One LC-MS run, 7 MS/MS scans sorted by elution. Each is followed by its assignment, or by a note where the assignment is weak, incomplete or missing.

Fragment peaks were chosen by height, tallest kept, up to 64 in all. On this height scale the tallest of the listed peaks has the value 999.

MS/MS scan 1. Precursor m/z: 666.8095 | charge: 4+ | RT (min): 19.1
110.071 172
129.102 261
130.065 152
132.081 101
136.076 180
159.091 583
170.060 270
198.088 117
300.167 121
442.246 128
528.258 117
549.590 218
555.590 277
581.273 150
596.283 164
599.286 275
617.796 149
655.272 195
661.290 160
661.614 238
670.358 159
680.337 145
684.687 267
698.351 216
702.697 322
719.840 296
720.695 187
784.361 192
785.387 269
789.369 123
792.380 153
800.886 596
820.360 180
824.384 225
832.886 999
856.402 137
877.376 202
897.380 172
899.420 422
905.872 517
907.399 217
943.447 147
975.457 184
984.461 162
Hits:
1) KGNPDSVSNTPEM[Oxidation]EQRETTSSTPR (confidence 90%)
Calculated monoisotopic mass: 2663.2093 Da
Intensity explained: 44%
Backbone bonds with an ion: 9 of 23
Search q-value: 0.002
From protein: Nuclear valosin-containing protein-like (NVL, O15381)
Residues: 129-152
Protein's organism: Homo sapiens
Fragment assignments:
110.071 172 ?
129.102 261 ?
130.065 152 ?
132.081 101 ?
136.076 180 ?
159.091 583 ?
170.060 270 ?
198.088 117 ?
300.167 121 b3
442.246 128 y4-H2O
528.258 117 ?
549.590 218 ?
555.590 277 y14^3
581.273 150 b6-H2O
596.283 164 b16^3
599.286 275 b6
617.796 149 ?
655.272 195 ?
661.290 160 ?
661.614 238 ?
670.358 159 a7
680.337 145 b7-H2O
684.687 267 ?
698.351 216 b7
702.697 322 ?
719.840 296 y12^2
720.695 187 ?
784.361 192 y13^2
785.387 269 b8
789.369 123 ?
792.380 153 ?
800.886 596 y14-CH4SO^2
820.360 180 ?
824.384 225 y14-NH3^2
832.886 999 y14^2
856.402 137 ?
877.376 202 ?
897.380 172 ?
899.420 422 b9
905.872 517 ?
907.399 217 ?
943.447 147 ?
975.457 184 ?
984.461 162 ?

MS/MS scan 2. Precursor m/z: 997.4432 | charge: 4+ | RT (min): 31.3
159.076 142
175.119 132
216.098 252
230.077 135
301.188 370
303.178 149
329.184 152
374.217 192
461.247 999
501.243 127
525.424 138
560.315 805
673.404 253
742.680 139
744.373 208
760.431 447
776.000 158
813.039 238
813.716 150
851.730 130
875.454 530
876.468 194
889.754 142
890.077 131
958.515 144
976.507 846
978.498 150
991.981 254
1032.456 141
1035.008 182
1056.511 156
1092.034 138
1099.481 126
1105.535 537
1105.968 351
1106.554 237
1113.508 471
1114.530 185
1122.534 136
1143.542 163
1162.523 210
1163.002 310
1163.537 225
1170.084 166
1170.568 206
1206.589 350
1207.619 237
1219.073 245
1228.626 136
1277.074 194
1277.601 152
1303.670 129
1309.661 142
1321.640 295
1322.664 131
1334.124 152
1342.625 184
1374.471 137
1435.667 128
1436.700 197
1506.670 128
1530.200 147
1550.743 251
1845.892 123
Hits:
1) TGGIGDSRPPS[Phospho]FHPHAGGGSQENLDNDTETDSLVSAQR (confidence 70%)
2) TGGIGDS[Phospho]RPPSFHPHAGGGSQENLDNDTETDSLVSAQR (confidence 15%)
3) TGGIGDSRPPSFHPHAGGGS[Phospho]QENLDNDTETDSLVSAQR (confidence 15%)
Positional isomers that this scan does not fully resolve.
From protein: Segment polarity protein dishevelled homolog DVL-3 (DVL3, Q92997)
Residues: 106-143
Protein's organism: Homo sapiens
Fragment assignments for the leading candidate:
159.076 142 b2
175.119 132 y1
216.098 252 b3
230.077 135 internal-DN
301.188 370 a4
303.178 149 y2
329.184 152 b4
374.217 192 y3
461.247 999 y4
501.243 127 ?
525.424 138 ?
560.315 805 y5
673.404 253 y6
742.680 139 ?
744.373 208 b8
760.431 447 y7
776.000 158 ?
813.039 238 b24^3
813.716 150 ?
851.730 130 ?
875.454 530 y8
876.468 194 ?
889.754 142 ?
890.077 131 ?
958.515 144 ?
976.507 846 y9
978.498 150 ?
991.981 254 b21-H3PO4^2
1032.456 141 b21-NH3^2
1035.008 182 ?
1056.511 156 ?
1092.034 138 ?
1099.481 126 ?
1105.535 537 y10
1105.968 351 ?
1106.554 237 ?
1113.508 471 b23-H3PO4^2
1114.530 185 ?
1122.534 136 ?
1143.542 163 ?
1162.523 210 ?
1163.002 310 ?
1163.537 225 ?
1170.084 166 ?
1170.568 206 ?
1206.589 350 y11
1207.619 237 ?
1219.073 245 ?
1228.626 136 ?
1277.074 194 ?
1277.601 152 ?
1303.670 129 ?
1309.661 142 ?
1321.640 295 y12
1322.664 131 ?
1334.124 152 ?
1342.625 184 ?
1374.471 137 ?
1435.667 128 y13
1436.700 197 ?
1506.670 128 ?
1530.200 147 ?
1550.743 251 ?
1845.892 123 ?

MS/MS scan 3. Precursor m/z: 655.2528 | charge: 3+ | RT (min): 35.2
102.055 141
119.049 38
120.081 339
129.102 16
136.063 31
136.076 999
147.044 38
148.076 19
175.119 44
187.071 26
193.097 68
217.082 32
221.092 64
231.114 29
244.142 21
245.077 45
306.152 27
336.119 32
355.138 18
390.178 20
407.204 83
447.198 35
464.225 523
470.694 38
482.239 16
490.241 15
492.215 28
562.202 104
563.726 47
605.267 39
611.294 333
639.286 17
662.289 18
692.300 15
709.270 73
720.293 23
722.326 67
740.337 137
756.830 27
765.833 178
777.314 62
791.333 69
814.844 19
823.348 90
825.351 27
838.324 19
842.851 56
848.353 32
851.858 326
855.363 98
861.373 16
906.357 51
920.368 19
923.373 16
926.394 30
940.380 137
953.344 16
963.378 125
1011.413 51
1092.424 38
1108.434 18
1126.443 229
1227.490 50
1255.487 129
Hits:
1) YGDFRADDADEFGYS[Phospho]R (confidence 99%)
Calculated monoisotopic mass: 1962.7422 Da
Intensity explained: 83%
Backbone bonds with an ion: 10 of 15
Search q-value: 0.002
From protein: Staphylococcal nuclease domain-containing protein 1 (SND1, Q7KZF4)
Residues: 895-910
Protein's organism: Homo sapiens
Fragment assignments:
102.055 141 imm E
119.049 38 ?
120.081 339 imm F
129.102 16 ?
136.063 31 ?
136.076 999 imm Y
147.044 38 ?
148.076 19 ?
175.119 44 y1
187.071 26 internal-AD
193.097 68 a2
217.082 32 internal-DE-CO
221.092 64 b2
231.114 29 ?
244.142 21 y2-H3PO4
245.077 45 internal-DE
306.152 27 y5-H3PO4^2
336.119 32 b3
355.138 18 y5^2
390.178 20 ?
407.204 83 y3-H3PO4
447.198 35 ?
464.225 523 y4-H3PO4
470.694 38 b8^2
482.239 16 ?
490.241 15 internal-DFRA
492.215 28 ?
562.202 104 y4
563.726 47 b10^2
605.267 39 ?
611.294 333 y5-H3PO4
639.286 17 b5
662.289 18 ?
692.300 15 y12-H3PO4^2
709.270 73 y5
720.293 23 ?
722.326 67 ?
740.337 137 y6-H3PO4
756.830 27 ?
765.833 178 y13-H3PO4^2
777.314 62 ?
791.333 69 ?
814.844 19 ?
823.348 90 y14-H3PO4^2
825.351 27 b7
838.324 19 ?
842.851 56 ?
848.353 32 ?
851.858 326 y15-H3PO4^2
855.363 98 y7-H3PO4
861.373 16 ?
906.357 51 ?
920.368 19 ?
923.373 16 ?
926.394 30 y8-H3PO4
940.380 137 b8
953.344 16 y7
963.378 125 ?
1011.413 51 b9
1092.424 38 ?
1108.434 18 b10-H2O
1126.443 229 b10
1227.490 50 y11-H3PO4
1255.487 129 b11

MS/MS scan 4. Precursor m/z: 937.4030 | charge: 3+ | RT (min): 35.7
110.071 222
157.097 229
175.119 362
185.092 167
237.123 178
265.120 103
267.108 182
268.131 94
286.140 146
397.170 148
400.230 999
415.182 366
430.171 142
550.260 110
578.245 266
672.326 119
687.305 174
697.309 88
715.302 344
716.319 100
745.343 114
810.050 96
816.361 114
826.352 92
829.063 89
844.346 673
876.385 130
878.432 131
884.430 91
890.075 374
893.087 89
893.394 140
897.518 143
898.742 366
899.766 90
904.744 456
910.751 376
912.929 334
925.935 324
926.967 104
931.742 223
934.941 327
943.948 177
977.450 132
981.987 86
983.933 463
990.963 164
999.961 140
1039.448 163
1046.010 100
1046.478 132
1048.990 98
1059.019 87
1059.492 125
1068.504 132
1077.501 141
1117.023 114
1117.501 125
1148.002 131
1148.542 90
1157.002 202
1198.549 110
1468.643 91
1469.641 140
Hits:
1) SPTEYHEPVYANPFY[Phospho]RPTT[Phospho]PQR (confidence 35%)
2) SPTEYHEPVY[Phospho]ANPFYRPTT[Phospho]PQR (confidence 25%)
3) SPTEYHEPVYANPFYRPT[Phospho]T[Phospho]PQR (confidence 20%)
Positional isomers that this scan does not fully resolve.
Fragment assignments for the leading candidate:
110.071 222 imm H
157.097 229 a2
175.119 362 y1
185.092 167 b2
237.123 178 ?
265.120 103 ?
267.108 182 internal-HE
268.131 94 b3-H2O
286.140 146 b3
397.170 148 b4-H2O
400.230 999 y3
415.182 366 b4
430.171 142 internal-EYH
550.260 110 ?
578.245 266 b5
672.326 119 ?
687.305 174 a6
697.309 88 ?
715.302 344 b6
716.319 100 ?
745.343 114 ?
810.050 96 ?
816.361 114 ?
826.352 92 ?
829.063 89 ?
844.346 673 b7
876.385 130 ?
878.432 131 ?
884.430 91 ?
890.075 374 ?
893.087 89 ?
893.394 140 ?
897.518 143 ?
898.742 366 ?
899.766 90 ?
904.744 456 prec-H3PO4^3
910.751 376 ?
912.929 334 ?
925.935 324 ?
926.967 104 ?
931.742 223 ?
934.941 327 y15-H3PO4^2
943.948 177 ?
977.450 132 ?
981.987 86 ?
983.933 463 y15^2
990.963 164 ?
999.961 140 ?
1039.448 163 y16-H2O^2
1046.010 100 ?
1046.478 132 ?
1048.990 98 ?
1059.019 87 ?
1059.492 125 ?
1068.504 132 ?
1077.501 141 ?
1117.023 114 ?
1117.501 125 ?
1148.002 131 ?
1148.542 90 ?
1157.002 202 b19-H3PO4^2
1198.549 110 ?
1468.643 91 b13-NH3
1469.641 140 b13-NH3 M+1

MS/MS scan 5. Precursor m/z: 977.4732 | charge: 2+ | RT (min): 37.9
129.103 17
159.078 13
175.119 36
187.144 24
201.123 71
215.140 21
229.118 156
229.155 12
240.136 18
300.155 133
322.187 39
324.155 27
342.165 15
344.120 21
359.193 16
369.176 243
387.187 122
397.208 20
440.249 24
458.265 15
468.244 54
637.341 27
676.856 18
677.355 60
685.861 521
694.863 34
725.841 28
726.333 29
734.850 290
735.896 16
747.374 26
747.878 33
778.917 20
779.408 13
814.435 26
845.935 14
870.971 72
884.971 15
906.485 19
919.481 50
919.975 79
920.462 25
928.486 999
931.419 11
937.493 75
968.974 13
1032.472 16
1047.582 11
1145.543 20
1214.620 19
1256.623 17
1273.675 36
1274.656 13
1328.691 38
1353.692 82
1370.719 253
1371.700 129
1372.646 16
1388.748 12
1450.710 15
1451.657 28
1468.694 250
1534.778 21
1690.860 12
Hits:
1) DLASVPPELTASRQS[Phospho]FR (confidence 55%)
2) DLASVPPELTAS[Phospho]RQSFR (confidence 35%)
3) DLASVPPELT[Phospho]ASRQSFR (confidence 5%)
Positional isomers that this scan does not fully resolve.
From protein: Segment polarity protein dishevelled homolog DVL-3 (DVL3, Q92997)
Residues: 686-702
Protein's organism: Homo sapiens
Fragment assignments for the leading candidate:
129.103 17 ?
159.078 13 internal-AS
175.119 36 y1
187.144 24 internal-LT-CO
201.123 71 a2
215.140 21 internal-LT
229.118 156 b2
229.155 12 ?
240.136 18 ?
300.155 133 b3
322.187 39 y2
324.155 27 internal-PPE
342.165 15 ?
344.120 21 ?
359.193 16 a4
369.176 243 b4-H2O
387.187 122 b4
397.208 20 ?
440.249 24 ?
458.265 15 ?
468.244 54 b5-H2O
637.341 27 y11-H3PO4^2
676.856 18 ?
677.355 60 ?
685.861 521 y12-H3PO4^2
694.863 34 ?
725.841 28 y12-H2O^2
726.333 29 y12-NH3^2
734.850 290 y12^2
735.896 16 ?
747.374 26 ?
747.878 33 ?
778.917 20 y14-H3PO4^2
779.408 13 ?
814.435 26 y15-H3PO4^2
845.935 14 ?
870.971 72 y16-H3PO4^2
884.971 15 ?
906.485 19 ?
919.481 50 ?
919.975 79 ?
920.462 25 ?
928.486 999 prec-H3PO4^2
931.419 11 y7
937.493 75 ?
968.974 13 ?
1032.472 16 ?
1047.582 11 ?
1145.543 20 y9
1214.620 19 ?
1256.623 17 ?
1273.675 36 y11-H3PO4
1274.656 13 ?
1328.691 38 ?
1353.692 82 ?
1370.719 253 y12-H3PO4
1371.700 129 ?
1372.646 16 ?
1388.748 12 ?
1450.710 15 ?
1451.657 28 y12-NH3
1468.694 250 y12
1534.778 21 b15-H3PO4
1690.860 12 ?

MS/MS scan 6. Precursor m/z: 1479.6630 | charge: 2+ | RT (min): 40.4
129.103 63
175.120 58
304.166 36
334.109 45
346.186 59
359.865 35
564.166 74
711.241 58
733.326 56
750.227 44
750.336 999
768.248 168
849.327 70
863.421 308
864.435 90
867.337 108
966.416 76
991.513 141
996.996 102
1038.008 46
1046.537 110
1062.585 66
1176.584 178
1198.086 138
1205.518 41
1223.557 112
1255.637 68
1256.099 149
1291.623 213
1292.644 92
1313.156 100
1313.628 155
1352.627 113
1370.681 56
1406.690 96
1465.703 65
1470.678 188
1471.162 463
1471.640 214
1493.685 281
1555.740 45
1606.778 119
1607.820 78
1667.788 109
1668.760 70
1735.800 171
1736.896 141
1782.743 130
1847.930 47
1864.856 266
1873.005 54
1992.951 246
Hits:
1) SMDDDFGVVKEEISDDNAKLPC[Carbamidomethyl]FNGR (confidence 99%)
Calculated monoisotopic mass: 2957.3171 Da
Intensity explained: 65%
Backbone bonds with an ion: 16 of 25
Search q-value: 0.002
From protein: Segment polarity protein dishevelled homolog DVL-3 (DVL3, Q92997)
Residues: 48-73
Protein's organism: Homo sapiens
Fragment assignments:
129.103 63 ?
175.120 58 y1
304.166 36 internal-FGV
334.109 45 b3
346.186 59 y3
359.865 35 ?
564.166 74 b5
711.241 58 b6
733.326 56 b13^2
750.227 44 b7-H2O
750.336 999 y6
768.248 168 b7
849.327 70 ?
863.421 308 y7
864.435 90 ?
867.337 108 ?
966.416 76 ?
991.513 141 y8
996.996 102 ?
1038.008 46 y18-NH3^2
1046.537 110 ?
1062.585 66 ?
1176.584 178 y10
1198.086 138 y21^2
1205.518 41 b11-H2O
1223.557 112 ?
1255.637 68 ?
1256.099 149 ?
1291.623 213 y11
1292.644 92 ?
1313.156 100 ?
1313.628 155 ?
1352.627 113 ?
1370.681 56 ?
1406.690 96 ?
1465.703 65 ?
1470.678 188 prec-H2O^2
1471.162 463 prec-NH3^2
1471.640 214 ?
1493.685 281 y13
1555.740 45 ?
1606.778 119 y14
1607.820 78 ?
1667.788 109 ?
1668.760 70 ?
1735.800 171 y15
1736.896 141 ?
1782.743 130 b16
1847.930 47 ?
1864.856 266 y16
1873.005 54 ?
1992.951 246 y17

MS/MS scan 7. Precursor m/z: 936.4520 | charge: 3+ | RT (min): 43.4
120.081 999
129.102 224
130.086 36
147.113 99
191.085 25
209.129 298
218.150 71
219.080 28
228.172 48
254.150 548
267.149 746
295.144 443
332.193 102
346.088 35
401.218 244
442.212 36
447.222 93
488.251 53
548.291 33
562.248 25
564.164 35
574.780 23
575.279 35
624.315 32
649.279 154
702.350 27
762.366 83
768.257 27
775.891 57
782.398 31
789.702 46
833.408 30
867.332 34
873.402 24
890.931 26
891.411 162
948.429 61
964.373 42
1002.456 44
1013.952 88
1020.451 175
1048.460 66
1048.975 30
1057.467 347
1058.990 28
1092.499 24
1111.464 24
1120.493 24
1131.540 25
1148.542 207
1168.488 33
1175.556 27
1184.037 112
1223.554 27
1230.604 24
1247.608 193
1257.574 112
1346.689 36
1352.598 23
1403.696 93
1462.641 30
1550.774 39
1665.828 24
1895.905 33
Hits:
1) ENTQRWQNSLRHNLSFNDC[Carbamidomethyl]FIK (confidence 35%)
Fragment assignments:
120.081 999 imm F
129.102 224 y1-H2O
130.086 36 y1-NH3
147.113 99 y1
191.085 25 ?
209.129 298 ?
218.150 71 ?
219.080 28 ?
228.172 48 ?
254.150 548 ?
267.149 746 ?
295.144 443 ?
332.193 102 ?
346.088 35 ?
401.218 244 ?
442.212 36 ?
447.222 93 ?
488.251 53 ?
548.291 33 ?
562.248 25 ?
564.164 35 ?
574.780 23 ?
575.279 35 ?
624.315 32 ?
649.279 154 ?
702.350 27 ?
762.366 83 ?
768.257 27 ?
775.891 57 b12^2
782.398 31 ?
789.702 46 ?
833.408 30 ?
867.332 34 ?
873.402 24 ?
890.931 26 ?
891.411 162 ?
948.429 61 ?
964.373 42 ?
1002.456 44 ?
1013.952 88 ?
1020.451 175 ?
1048.460 66 ?
1048.975 30 ?
1057.467 347 b8
1058.990 28 ?
1092.499 24 ?
1111.464 24 ?
1120.493 24 ?
1131.540 25 ?
1148.542 207 ?
1168.488 33 ?
1175.556 27 ?
1184.037 112 ?
1223.554 27 ?
1230.604 24 ?
1247.608 193 ?
1257.574 112 b10
1346.689 36 ?
1352.598 23 ?
1403.696 93 ?
1462.641 30 ?
1550.774 39 b12
1665.828 24 ?
1895.905 33 ?

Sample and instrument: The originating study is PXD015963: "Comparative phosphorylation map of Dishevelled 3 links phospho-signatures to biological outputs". Sample species: Homo sapiens. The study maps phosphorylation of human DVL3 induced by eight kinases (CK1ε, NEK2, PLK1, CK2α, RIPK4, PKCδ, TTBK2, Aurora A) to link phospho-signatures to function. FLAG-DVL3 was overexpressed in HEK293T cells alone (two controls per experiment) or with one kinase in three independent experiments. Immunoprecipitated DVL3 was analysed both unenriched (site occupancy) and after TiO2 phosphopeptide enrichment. Conditions of this sample: strain: HEK293T; material: cells, anti-FLAG immunoprecipitate (DVL3 gel band); genotype: FLAG-DVL3 overexpression; treatment: TTBK2 co-expression; extract: TiO2 phosphopeptide enrichment. The enzyme used for digestion was trypsin. MS instrument: LTQ Orbitrap Elite | fragmentation: HCD.